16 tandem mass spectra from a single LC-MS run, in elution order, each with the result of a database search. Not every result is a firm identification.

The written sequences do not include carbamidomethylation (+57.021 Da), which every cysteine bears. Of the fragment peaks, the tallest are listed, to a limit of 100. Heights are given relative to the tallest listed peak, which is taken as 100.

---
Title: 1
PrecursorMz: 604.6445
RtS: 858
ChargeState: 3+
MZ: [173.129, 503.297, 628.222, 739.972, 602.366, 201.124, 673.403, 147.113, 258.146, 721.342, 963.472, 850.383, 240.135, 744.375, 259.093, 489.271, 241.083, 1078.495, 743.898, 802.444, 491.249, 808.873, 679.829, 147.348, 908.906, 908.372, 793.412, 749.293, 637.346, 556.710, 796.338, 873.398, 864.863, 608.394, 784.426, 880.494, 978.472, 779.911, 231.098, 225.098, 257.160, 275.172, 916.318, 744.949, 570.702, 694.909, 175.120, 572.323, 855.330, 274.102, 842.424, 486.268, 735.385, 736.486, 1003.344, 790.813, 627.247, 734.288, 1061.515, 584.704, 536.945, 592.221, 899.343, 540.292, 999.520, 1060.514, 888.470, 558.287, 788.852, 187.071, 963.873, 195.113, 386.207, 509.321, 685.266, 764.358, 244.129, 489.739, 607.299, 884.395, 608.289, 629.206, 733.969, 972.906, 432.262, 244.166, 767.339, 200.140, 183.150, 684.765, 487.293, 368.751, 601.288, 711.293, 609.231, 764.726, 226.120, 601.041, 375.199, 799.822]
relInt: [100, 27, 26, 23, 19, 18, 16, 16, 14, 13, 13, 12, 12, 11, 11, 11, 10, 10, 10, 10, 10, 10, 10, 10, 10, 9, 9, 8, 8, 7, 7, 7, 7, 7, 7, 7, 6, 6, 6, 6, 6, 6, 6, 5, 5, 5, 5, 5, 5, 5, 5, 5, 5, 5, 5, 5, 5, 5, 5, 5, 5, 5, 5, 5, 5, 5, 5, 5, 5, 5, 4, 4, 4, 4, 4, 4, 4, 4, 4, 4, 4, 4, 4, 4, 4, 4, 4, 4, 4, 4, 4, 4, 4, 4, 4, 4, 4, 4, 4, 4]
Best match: no peptide assigned

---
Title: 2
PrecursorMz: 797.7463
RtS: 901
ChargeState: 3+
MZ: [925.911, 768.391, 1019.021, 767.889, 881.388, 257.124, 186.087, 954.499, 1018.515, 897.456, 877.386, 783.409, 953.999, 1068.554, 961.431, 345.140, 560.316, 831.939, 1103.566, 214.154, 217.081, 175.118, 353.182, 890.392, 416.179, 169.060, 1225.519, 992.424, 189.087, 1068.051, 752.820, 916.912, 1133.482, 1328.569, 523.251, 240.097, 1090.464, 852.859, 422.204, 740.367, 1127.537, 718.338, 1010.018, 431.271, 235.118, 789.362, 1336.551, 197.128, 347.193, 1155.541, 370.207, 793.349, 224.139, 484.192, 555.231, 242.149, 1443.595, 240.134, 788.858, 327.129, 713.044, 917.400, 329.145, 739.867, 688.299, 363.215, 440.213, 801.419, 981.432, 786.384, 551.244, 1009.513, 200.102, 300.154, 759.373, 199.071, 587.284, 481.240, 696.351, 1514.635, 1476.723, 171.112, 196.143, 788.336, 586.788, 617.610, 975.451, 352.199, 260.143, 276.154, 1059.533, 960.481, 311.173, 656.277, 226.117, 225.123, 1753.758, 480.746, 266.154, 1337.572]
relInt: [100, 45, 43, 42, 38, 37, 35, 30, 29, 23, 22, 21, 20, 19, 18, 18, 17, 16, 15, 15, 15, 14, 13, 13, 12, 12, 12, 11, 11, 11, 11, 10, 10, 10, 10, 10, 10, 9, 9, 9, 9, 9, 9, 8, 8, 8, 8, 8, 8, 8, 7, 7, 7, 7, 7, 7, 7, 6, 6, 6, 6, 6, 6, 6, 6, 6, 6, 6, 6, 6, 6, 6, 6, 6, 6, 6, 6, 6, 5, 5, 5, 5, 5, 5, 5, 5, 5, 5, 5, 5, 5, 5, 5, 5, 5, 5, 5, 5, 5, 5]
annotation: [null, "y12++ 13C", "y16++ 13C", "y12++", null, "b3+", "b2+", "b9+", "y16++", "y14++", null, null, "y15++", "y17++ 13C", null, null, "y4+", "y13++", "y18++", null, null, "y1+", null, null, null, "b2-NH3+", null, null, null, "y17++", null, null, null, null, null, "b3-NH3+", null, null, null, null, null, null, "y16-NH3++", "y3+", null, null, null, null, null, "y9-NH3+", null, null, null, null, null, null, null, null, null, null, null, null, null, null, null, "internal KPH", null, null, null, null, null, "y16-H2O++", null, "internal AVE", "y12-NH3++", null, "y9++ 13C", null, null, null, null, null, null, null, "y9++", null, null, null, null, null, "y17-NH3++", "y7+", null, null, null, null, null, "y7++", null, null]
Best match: GQAVELMKPHKPDREDEKQR
Confidence in the match: confident
Other candidates: none
Calculated monoisotopic mass: 2390.2125 Da
Share of listed intensity explained: 41%
Protein: Protein phosphatase 1E (Ppm1e, Q80TL0)
Order not shown by the fragments: G1-Q2, H10-K11, P12-D13, R14-D16, K18-Q19

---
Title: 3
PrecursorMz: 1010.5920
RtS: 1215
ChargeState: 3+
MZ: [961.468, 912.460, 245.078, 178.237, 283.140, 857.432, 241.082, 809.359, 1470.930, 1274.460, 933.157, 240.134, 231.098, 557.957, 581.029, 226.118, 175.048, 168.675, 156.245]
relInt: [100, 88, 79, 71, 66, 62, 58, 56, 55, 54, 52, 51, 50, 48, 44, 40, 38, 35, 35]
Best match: unidentified

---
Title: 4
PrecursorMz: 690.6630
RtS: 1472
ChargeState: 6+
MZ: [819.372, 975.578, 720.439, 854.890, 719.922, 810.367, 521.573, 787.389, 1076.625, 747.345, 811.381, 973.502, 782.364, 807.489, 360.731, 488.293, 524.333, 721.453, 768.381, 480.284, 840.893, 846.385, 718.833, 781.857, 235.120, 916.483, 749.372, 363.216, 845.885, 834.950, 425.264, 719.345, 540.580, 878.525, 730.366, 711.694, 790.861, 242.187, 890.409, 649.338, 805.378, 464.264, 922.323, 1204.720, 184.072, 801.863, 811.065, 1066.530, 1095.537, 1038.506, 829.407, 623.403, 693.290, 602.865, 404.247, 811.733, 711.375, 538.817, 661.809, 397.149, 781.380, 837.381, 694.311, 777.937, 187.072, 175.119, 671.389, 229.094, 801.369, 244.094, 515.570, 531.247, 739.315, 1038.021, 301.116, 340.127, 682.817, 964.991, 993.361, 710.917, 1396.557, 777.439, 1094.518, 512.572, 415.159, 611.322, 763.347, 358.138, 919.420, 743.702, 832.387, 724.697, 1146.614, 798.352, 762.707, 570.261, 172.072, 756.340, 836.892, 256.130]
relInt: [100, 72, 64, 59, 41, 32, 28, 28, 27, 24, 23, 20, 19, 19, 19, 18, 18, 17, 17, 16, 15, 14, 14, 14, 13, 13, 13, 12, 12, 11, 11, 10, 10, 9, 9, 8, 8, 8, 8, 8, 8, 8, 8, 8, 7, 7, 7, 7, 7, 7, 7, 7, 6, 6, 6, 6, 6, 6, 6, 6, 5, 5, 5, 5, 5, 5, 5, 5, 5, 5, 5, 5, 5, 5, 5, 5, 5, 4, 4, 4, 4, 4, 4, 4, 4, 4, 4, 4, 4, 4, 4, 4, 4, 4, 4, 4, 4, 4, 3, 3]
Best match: no confident match

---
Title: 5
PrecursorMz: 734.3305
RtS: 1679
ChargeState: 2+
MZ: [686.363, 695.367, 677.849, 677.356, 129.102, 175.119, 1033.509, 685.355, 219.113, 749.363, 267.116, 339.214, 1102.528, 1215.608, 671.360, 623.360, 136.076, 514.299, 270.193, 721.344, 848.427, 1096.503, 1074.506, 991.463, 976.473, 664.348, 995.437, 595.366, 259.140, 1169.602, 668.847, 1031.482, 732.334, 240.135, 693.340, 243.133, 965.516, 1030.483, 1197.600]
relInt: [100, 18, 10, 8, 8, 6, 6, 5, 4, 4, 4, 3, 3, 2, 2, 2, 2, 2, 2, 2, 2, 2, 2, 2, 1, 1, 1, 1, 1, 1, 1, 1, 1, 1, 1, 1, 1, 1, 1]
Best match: no reliable match

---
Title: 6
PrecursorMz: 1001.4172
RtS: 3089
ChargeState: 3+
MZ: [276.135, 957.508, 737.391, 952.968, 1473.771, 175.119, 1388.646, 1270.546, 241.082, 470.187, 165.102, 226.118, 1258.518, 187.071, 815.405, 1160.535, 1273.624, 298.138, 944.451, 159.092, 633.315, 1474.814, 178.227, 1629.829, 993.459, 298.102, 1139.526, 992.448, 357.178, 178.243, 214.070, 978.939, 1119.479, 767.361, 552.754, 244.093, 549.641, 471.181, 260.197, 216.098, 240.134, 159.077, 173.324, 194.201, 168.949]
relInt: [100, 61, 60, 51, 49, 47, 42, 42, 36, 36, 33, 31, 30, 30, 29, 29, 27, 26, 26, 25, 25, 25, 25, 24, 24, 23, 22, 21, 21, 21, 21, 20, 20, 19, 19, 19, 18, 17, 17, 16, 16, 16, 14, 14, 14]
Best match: no confident match

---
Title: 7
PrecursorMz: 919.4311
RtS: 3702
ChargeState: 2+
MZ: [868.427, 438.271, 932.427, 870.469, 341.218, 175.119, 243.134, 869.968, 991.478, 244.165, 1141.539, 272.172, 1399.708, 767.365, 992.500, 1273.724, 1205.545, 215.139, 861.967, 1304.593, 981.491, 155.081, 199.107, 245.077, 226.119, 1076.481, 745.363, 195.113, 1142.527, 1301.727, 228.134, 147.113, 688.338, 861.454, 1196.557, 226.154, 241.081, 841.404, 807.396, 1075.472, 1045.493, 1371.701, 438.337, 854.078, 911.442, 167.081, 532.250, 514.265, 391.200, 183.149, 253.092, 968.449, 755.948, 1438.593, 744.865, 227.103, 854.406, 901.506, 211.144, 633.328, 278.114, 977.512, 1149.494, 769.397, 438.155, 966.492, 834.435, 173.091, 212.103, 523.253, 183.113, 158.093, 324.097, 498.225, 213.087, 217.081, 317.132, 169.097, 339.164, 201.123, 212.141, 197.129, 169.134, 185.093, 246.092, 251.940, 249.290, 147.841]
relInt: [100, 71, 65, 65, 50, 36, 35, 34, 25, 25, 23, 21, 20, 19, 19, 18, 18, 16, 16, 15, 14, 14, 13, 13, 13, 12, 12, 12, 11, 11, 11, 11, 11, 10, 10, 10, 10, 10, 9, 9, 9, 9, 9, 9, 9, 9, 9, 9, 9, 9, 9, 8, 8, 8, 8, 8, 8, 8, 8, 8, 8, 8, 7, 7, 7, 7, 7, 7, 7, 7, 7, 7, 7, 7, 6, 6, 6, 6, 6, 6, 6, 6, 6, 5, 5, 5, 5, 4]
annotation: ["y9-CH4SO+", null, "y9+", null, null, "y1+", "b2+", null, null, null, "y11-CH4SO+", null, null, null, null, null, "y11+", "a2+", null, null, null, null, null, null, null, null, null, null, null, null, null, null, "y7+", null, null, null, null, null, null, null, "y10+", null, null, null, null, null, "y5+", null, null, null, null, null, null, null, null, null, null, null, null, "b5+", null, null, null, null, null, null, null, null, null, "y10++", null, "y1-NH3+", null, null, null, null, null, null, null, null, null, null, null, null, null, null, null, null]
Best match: LELNYCIPM(ox)GVQGGDR
Confidence in the match: leaning
Other candidates: none

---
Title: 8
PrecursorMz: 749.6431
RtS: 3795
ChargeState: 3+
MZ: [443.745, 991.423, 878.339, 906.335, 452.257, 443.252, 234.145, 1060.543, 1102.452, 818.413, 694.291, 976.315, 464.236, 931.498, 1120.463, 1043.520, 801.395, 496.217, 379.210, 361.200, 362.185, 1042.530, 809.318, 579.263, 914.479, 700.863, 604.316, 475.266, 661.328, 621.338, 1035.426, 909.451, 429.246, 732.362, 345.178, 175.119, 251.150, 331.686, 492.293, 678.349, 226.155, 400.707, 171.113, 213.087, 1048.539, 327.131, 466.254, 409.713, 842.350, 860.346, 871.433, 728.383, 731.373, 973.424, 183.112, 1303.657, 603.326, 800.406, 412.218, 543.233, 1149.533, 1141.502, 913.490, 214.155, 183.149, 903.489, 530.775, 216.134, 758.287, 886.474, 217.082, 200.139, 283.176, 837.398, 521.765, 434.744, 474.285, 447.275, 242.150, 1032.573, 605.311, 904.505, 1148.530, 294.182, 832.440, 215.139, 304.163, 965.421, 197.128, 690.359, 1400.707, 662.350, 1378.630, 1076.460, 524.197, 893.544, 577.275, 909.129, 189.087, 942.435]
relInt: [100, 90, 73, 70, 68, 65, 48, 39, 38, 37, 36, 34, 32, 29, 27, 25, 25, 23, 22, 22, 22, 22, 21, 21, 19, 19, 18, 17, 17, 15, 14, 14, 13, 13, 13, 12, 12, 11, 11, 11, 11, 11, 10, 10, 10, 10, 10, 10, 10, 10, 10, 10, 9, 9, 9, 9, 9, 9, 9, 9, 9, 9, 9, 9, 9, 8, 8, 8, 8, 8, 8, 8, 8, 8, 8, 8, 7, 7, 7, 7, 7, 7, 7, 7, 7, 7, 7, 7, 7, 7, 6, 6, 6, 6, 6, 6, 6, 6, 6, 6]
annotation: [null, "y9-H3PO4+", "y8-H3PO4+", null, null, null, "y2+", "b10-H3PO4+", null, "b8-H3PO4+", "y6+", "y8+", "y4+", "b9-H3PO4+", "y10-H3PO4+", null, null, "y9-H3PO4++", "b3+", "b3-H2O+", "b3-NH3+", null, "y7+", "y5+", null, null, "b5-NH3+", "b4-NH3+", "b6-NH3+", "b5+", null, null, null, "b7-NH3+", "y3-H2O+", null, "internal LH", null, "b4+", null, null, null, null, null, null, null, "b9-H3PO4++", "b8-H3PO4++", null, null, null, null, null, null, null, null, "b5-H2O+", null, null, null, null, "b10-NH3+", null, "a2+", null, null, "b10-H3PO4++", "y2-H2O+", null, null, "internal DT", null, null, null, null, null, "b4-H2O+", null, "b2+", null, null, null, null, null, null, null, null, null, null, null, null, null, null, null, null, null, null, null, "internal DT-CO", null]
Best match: QLHIEGAS(ph)LELS(ph)DDDTESK
Confidence in the match: confident
Other candidates: none
Calculated monoisotopic mass: 2245.9029 Da
Share of listed intensity explained: 46%
Protein: Myosin-10 (Myh10, Q61879)
Order not shown by the fragments: Q1-L2, G6-L11, T16-E17, S18-K19

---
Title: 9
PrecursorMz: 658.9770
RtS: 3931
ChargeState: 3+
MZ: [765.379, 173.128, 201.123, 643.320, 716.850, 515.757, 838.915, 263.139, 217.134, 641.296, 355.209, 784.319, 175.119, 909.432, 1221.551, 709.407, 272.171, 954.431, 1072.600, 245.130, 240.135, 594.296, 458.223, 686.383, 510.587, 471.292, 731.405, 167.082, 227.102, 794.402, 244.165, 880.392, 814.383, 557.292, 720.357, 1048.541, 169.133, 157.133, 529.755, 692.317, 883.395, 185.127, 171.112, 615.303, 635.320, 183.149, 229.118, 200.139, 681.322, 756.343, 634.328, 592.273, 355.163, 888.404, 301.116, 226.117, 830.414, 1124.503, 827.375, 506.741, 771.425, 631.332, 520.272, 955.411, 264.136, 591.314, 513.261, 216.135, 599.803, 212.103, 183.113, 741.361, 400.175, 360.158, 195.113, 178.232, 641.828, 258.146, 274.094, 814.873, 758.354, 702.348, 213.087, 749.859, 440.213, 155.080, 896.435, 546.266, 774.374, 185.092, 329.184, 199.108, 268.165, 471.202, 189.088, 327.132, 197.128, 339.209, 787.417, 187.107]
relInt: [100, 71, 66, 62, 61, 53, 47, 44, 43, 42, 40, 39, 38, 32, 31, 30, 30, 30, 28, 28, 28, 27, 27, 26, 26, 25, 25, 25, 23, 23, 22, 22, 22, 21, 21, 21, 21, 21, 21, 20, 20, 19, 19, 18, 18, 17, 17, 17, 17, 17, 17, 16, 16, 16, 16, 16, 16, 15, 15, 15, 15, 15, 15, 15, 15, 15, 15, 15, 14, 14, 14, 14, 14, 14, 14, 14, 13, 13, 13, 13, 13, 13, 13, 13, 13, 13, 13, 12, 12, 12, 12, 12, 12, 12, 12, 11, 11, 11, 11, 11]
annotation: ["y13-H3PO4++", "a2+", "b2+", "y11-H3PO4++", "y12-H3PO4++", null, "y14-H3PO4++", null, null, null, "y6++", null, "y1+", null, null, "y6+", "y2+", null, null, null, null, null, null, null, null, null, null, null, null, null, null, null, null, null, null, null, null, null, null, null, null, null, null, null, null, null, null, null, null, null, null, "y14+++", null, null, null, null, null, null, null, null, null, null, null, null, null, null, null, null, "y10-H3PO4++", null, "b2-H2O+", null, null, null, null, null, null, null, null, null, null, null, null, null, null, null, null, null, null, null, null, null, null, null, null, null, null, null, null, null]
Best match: TVFPFSYQES(ph)PPRSPR
Confidence in the match: fairly confident
Other candidates: none
Calculated monoisotopic mass: 1973.9037 Da
Share of listed intensity explained: 26%
Protein: 5'-AMP-activated protein kinase subunit gamma-2 (Prkag2, Q91WG5)
Order not shown by the fragments: T1-V2, F3-S10, P11-S14
Looks chimeric with: GDRDDGPAVAIDLSGFNEK (3+), giving y6+ (681.322), b8+ (784.319), y7+ (794.402), b9+ (883.395), y8+ (909.432), b10+ (954.431)

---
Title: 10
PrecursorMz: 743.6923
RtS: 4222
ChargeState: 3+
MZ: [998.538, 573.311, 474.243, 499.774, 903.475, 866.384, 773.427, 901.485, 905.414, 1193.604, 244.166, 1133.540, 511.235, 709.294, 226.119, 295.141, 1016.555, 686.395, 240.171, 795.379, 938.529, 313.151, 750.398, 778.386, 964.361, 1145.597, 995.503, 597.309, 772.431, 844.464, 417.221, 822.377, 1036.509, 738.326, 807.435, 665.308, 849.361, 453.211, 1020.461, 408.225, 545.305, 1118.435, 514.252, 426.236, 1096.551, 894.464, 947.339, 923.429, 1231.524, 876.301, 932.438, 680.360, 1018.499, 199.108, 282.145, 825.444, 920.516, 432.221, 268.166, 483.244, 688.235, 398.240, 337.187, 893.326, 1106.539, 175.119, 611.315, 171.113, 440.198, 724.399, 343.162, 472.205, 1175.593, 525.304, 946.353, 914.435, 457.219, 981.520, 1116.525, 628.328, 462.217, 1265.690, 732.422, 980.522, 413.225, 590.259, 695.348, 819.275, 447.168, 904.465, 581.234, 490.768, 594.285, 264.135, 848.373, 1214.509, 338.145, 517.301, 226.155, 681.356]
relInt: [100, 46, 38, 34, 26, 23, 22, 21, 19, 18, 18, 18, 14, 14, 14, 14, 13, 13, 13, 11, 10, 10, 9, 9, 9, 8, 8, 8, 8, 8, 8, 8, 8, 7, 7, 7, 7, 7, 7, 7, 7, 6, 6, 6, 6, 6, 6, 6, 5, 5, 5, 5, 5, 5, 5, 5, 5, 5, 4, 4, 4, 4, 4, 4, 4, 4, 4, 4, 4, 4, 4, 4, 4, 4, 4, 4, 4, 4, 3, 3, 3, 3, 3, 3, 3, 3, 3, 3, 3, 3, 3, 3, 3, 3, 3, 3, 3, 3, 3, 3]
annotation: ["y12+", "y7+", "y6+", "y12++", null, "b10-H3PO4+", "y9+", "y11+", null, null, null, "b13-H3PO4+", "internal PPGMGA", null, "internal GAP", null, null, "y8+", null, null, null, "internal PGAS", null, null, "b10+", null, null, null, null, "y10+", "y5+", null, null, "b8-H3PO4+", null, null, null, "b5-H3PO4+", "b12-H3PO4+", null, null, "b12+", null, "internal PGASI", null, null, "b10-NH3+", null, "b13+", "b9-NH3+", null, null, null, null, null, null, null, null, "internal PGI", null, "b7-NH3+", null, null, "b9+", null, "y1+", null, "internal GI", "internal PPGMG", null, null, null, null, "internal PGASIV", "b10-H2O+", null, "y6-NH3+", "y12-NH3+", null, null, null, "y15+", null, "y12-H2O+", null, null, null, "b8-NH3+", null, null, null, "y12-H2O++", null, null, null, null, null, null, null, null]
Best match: QSGT(ph)PPGMGAPGIPGASIVGGAGGR
Confidence in the match: fairly confident
Other candidates: QS(ph)GTPPGMGAPGIPGASIVGGAGGR [doubtful]
Localization is not certain.
Calculated monoisotopic mass: 2228.0409 Da
Share of listed intensity explained: 54%
Protein: RAB11-binding protein RELCH (Relch, Q148V7)
Order not shown by the fragments: Q1-G9, P11-G12, G21-G24
Looks chimeric with: VDQEIMNIIQER (2+), giving b3+ (343.162), y3+ (432.221), b4+ (472.205), y4+ (545.305), y6+ (772.431), y7+ (903.475), y8+ (1016.555), y9+ (1145.597)

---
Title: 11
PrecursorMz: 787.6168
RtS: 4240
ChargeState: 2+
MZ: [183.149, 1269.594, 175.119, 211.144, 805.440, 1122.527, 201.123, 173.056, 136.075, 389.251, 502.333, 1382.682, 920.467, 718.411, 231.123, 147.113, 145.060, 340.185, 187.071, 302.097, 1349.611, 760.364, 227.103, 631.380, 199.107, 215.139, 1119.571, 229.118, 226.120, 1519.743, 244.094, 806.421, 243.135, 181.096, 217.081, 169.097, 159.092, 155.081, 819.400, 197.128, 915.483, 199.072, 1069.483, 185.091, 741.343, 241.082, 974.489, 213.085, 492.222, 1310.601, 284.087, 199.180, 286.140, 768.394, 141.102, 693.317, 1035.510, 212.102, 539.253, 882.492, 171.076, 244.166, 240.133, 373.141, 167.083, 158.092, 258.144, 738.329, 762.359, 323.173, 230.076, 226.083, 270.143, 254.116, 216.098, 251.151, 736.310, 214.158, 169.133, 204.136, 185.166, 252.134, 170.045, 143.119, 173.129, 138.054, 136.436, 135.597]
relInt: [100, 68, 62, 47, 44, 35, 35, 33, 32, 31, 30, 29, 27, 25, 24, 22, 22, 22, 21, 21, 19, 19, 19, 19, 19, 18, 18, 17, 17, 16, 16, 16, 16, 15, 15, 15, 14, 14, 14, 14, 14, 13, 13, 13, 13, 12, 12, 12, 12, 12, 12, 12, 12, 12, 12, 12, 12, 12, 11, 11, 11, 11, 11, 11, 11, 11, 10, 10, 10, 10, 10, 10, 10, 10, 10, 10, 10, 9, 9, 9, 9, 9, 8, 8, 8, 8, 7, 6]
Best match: unknown
Part of the spectrum fits: DGEPIENEEEDDEKHIFSDDSSELTIR (4+), giving b2+ (173.056), y1+ (175.119), b3+ (302.097), y3+ (389.251), y4+ (502.333), y5+ (631.380), y6+ (718.411), y7+ (805.440), y8+ (920.467), y10+ (1122.527), y11+ (1269.594), y12+ (1382.682), y13+ (1519.743)

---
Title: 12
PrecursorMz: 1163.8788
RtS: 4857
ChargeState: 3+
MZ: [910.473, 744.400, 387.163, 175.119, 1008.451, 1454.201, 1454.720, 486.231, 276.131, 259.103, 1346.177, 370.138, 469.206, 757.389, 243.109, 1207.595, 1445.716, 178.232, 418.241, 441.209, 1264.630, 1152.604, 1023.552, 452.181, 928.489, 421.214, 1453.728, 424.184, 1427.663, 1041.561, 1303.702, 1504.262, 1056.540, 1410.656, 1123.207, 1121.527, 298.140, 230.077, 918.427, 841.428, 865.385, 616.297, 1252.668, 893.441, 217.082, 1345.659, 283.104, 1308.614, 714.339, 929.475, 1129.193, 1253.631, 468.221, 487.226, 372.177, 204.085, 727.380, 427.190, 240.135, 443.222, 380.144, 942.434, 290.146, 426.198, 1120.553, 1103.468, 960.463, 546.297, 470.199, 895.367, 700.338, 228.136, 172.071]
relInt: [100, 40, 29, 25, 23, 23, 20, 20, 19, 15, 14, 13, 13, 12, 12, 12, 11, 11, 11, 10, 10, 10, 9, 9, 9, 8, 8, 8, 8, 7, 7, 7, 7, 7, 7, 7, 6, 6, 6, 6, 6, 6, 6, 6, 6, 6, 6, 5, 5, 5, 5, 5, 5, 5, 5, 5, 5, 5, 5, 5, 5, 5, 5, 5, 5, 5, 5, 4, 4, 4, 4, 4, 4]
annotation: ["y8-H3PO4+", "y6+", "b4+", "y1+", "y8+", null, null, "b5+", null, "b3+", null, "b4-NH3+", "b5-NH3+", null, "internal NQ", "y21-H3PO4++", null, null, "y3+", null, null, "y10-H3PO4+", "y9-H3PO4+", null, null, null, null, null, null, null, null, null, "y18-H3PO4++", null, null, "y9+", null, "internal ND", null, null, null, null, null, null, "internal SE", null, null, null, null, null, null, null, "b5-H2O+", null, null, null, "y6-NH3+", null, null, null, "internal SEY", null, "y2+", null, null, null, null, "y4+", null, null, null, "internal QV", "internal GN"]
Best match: SGNQVSEYISNTFLDKQNDVEIPS(ph)PTQKDR
Confidence in the match: confident
Other candidates: none
Calculated monoisotopic mass: 3488.6097 Da
Share of listed intensity explained: 52%
Protein: Phosphodiesterase (Pde4b, B1AWC9)
Order not shown by the fragments: S1-N3, S6-E21, P23-S24, P25-T26

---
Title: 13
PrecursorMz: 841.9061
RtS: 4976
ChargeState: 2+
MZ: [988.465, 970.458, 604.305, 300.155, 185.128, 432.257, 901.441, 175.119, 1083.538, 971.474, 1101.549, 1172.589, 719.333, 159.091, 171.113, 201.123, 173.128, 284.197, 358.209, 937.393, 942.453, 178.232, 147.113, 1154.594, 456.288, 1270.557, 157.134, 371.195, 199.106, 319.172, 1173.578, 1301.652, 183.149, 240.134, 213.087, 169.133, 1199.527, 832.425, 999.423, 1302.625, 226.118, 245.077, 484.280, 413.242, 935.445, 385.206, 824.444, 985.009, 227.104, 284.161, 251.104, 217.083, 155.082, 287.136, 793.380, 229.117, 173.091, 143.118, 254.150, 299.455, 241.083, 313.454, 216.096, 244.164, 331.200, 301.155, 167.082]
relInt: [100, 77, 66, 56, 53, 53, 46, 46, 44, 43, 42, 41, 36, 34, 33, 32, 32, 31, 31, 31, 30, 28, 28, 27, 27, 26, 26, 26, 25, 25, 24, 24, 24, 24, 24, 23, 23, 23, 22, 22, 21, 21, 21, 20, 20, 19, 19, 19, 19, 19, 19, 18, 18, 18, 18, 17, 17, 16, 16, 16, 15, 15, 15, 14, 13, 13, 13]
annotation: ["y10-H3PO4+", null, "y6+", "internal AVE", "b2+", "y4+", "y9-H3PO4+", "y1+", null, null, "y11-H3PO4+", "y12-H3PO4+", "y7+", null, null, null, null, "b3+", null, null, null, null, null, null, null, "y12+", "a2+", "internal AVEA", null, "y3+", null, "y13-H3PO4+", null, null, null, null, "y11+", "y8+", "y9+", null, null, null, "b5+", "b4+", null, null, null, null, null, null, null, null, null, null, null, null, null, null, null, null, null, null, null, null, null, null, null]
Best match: LAVEALSS(ph)LDGDLSGR
Confidence in the match: confident
Other candidates: none
Calculated monoisotopic mass: 1681.7924 Da
Share of listed intensity explained: 42%
Protein: Creatine kinase B-type (Ckb, Q04447)
Order not shown by the fragments: L1-A2, L6-S7, G11-D12, S14-G15

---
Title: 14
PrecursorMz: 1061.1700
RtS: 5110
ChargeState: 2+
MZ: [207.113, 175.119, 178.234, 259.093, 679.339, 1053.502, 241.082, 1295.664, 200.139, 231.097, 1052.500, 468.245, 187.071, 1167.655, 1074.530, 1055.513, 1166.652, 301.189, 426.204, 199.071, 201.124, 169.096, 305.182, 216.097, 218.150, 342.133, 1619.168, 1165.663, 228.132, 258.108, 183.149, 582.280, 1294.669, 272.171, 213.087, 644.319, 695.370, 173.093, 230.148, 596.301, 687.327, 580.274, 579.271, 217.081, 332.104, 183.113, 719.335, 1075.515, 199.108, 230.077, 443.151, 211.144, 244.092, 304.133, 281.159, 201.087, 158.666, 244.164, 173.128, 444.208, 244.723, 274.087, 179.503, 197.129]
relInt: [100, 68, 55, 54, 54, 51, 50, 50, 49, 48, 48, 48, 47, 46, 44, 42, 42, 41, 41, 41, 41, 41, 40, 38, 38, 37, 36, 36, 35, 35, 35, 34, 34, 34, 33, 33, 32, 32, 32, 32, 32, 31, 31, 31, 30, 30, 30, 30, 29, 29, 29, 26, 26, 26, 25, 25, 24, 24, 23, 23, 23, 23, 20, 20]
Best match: no peptide assigned

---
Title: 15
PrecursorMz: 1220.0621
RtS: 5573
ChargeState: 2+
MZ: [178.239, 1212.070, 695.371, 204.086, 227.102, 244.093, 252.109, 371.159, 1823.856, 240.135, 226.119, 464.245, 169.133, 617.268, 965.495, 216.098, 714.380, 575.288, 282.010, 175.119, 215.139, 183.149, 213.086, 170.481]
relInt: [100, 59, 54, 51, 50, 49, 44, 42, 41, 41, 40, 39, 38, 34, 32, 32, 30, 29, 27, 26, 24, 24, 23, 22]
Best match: no peptide assigned

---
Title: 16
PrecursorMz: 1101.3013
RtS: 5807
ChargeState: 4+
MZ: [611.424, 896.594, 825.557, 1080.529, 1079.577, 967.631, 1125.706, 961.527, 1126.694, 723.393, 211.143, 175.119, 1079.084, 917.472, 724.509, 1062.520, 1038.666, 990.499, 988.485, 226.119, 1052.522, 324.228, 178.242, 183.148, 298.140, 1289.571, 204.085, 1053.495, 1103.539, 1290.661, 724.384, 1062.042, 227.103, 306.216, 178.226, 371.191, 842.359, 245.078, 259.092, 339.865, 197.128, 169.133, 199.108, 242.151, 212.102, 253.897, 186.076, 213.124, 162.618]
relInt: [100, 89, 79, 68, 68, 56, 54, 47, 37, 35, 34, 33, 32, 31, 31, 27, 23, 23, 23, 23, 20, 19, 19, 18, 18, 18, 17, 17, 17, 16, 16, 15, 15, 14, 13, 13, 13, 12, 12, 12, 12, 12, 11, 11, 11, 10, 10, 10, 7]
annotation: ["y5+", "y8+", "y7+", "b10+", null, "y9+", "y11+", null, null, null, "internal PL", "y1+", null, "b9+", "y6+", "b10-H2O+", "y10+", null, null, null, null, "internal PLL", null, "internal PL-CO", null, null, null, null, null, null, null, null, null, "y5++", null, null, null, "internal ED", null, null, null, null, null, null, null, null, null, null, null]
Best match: LKDVGGEAFYPLLEDDQS(ph)NLPHSNSNNELSAAATLPLIIR
Confidence in the match: doubtful
Other candidates: LKDVGGEAFYPLLEDDQSNLPHSNS(ph)NNELSAAATLPLIIR [doubtful]; LKDVGGEAFYPLLEDDQSNLPHS(ph)NSNNELSAAATLPLIIR [doubtful]
Localization is not certain.
Protein: TBC domain-containing protein kinase-like protein (Tbck, Q8BM85)

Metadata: Organism: Mus musculus. Recorded for this sample: strain: C57; material: sensorimotor cortex homogenate; treatment: alpha-synuclein preformed fibrils; time: 3 months post-injection; extract: phosphopeptide enrichment (PolyMAC). Digest: trypsin. Instrument: Orbitrap Fusion Lumos; fragmentation: HCD.